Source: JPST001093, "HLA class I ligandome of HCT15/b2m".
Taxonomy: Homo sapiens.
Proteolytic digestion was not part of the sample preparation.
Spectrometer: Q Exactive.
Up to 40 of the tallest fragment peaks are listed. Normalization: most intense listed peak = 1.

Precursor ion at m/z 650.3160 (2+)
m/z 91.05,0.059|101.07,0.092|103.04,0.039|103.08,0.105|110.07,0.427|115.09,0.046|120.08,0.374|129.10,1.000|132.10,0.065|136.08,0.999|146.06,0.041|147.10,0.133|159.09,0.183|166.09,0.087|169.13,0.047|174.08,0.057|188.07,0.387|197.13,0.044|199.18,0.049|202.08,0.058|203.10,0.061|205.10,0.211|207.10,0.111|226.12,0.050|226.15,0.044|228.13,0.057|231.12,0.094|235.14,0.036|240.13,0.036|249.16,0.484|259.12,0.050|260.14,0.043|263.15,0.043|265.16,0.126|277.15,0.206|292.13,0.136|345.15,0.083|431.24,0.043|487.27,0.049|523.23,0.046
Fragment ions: 136.08 = imm(Y), 249.16 = a2, 205.10 = y1, 277.15 = b2, 159.09 = imm(W), 292.13 = y2, 228.13 = internal GGL
First choice: LYMKGGLMNSW (highly likely, 90%)
Modified residues: none; Precursor error: +1.8 ppm; Bonds covered: 3 of 10; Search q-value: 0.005; Source protein: Unconventional myosin-X (MYO10, Q9HD67); Location: 1182-1192; Protein's organism: Homo sapiens; Observed mass: 1298.617 Da; Order not fixed by the main ion series: L1-Y2, M3-N9